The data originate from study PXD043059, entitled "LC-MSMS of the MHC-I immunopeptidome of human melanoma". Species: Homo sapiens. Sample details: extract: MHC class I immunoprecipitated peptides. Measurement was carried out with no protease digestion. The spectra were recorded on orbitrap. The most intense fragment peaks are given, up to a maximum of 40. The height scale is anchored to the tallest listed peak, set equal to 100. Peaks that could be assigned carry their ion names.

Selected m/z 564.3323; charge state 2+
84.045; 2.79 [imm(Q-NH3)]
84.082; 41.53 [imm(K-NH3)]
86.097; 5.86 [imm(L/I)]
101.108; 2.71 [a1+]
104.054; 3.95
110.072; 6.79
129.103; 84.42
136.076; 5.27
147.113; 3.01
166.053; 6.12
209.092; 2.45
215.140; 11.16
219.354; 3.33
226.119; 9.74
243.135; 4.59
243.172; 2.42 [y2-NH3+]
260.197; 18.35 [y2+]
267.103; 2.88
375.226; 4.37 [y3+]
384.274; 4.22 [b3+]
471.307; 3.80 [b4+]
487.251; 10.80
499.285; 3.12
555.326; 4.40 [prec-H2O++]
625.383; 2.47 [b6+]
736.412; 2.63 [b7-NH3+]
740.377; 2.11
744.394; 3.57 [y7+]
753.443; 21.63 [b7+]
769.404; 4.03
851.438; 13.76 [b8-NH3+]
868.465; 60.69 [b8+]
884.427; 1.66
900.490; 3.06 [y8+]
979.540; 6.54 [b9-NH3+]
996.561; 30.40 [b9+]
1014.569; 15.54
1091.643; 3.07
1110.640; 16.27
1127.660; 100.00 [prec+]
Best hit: KVRSPGQDKL
Confidence in the match: very high
Runners-up: none in contention
Theoretical neutral mass: 1126.6459 Da
Mass error: +3.7 ppm
Cleavages seen: 7 of 9
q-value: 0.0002
Species: Homo sapiens
Precursor neutral mass: 1126.650 Da